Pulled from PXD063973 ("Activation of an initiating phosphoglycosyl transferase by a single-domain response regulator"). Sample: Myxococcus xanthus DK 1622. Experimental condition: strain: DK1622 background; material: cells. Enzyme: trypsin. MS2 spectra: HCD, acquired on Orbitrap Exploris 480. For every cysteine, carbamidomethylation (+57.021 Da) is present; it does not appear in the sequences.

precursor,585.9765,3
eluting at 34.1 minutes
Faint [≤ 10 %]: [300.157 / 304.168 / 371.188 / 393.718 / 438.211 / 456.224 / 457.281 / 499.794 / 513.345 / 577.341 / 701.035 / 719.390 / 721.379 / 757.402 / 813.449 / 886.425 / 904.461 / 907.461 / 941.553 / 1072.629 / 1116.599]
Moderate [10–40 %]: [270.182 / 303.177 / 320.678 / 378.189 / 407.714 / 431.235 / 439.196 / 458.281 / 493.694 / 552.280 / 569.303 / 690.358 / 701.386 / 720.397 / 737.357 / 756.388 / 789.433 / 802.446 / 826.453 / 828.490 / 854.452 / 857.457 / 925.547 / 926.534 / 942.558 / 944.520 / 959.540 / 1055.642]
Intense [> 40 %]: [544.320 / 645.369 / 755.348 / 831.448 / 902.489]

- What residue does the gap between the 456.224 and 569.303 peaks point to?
  Gap: 113.079 | Match: leucine or isoleucine (L/I) | Residue mass: 113.084

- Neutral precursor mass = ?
  1754.908 Da, found by subtracting 1.00728 from the m/z and multiplying the difference by 3.

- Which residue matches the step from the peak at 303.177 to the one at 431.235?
  Observed 128.058, residue mass 128.059, matched to glutamine (Q).

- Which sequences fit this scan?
  QGGVNLADVAWTLQAGR (confidence 99%)

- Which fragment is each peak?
  645.369 -> y6 | 831.448 -> y7 | 544.320 -> y5 | 902.489 -> y8 | 431.235 -> y4 | 854.452 -> b9 | 552.280 -> b6-NH3 | 303.177 -> y3 | 737.357 -> b8-H2O | 569.303 -> b6 | 439.196 -> b5-NH3 | 407.714 -> y7-NH3^2+ | 1116.599 -> y10 | 907.461 -> b10-H2O | 813.449 -> y7-H2O | 456.224 -> b5 | 300.157 -> int LAD | 757.402 -> y14^2+ | 438.211 -> b5-H2O

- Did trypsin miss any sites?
  Missed sites: 0.

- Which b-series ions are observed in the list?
  b5, b6 and b9.

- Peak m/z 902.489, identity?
  The ion observed at m/z 902.489 is y8. It represents the last 8 residues (AWTLQAGR), charge 1+.

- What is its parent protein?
  Polyketide synthase type I (MXAN_3621, Q1D6B5), residues 511 to 527.